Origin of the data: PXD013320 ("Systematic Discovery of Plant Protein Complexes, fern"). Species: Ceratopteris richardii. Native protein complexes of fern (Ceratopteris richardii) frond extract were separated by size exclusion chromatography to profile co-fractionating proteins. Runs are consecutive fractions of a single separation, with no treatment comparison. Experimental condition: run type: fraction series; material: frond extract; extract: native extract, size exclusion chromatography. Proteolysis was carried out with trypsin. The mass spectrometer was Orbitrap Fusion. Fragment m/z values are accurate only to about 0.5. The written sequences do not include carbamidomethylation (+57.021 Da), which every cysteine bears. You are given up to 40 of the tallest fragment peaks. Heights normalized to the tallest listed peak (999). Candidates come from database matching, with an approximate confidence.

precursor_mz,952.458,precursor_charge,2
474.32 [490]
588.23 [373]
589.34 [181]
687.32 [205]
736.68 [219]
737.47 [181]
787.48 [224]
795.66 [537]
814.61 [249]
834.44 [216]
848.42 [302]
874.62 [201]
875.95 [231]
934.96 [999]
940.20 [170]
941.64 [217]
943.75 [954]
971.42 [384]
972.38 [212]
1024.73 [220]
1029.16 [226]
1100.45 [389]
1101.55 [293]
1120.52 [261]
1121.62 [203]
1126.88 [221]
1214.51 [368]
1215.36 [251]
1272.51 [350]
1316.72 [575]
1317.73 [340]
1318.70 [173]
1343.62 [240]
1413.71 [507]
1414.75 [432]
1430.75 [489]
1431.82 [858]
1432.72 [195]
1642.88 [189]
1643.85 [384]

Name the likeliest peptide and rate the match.
EFTLAEIEHFVNPDDK (99%)

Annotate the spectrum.
474.32 y4; 588.23 y5; 589.34 y5+i; 687.32 y6; 814.61 y14²⁺; 834.44 y7; 943.75 parent-H2O²⁺; 971.42 y8; 972.38 y8+i; 1100.45 y9; 1101.55 y9+i; 1316.72 b11; 1317.73 b11+i; 1413.71 y12; 1414.75 y12+i; 1430.75 b12; 1642.88 b14

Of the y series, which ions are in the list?
y4, y5, y6, y7, y8, y9, y12 and y14.

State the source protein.
glycine--tRNA ligase (KP509_20G009400, A0A8T2SFW8), residues 302 to 317.

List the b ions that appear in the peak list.
b11, b12 and b14.